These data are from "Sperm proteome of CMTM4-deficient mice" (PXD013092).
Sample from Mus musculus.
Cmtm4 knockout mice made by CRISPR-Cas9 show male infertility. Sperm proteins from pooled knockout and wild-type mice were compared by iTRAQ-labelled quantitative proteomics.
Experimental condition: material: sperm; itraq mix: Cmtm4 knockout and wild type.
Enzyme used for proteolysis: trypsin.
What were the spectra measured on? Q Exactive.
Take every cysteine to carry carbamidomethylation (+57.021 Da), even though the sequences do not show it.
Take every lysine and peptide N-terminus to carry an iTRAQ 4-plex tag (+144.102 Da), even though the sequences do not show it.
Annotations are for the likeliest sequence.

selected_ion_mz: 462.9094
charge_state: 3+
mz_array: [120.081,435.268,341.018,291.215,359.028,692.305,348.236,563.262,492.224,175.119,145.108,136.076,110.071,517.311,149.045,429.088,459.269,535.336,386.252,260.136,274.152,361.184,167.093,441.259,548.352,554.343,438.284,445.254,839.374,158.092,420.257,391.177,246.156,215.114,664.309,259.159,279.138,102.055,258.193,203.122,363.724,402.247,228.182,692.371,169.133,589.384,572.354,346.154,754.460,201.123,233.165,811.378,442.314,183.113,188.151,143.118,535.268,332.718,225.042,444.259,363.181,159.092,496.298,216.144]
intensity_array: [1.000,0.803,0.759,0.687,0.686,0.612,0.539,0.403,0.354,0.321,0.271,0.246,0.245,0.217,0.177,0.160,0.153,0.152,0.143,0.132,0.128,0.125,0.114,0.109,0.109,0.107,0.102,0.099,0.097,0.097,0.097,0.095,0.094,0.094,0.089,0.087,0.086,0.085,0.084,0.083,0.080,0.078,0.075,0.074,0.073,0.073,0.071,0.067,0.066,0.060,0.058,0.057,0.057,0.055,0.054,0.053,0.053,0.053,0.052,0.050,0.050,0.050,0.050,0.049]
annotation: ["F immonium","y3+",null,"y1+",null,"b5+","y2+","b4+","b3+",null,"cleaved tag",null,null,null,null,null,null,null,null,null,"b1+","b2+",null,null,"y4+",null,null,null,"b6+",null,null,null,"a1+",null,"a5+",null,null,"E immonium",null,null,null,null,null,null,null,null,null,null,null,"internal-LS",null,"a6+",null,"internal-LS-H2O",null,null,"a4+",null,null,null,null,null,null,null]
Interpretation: ESMAEFLSGK
Certainty: 99%
Modifications: only the fixed ones
Molecular formula: C55[13C]6H99N13[15N]2O19S
Theoretical neutral mass: 1385.7104 Da
Bond coverage: 9 of 9
Order taken from the database: none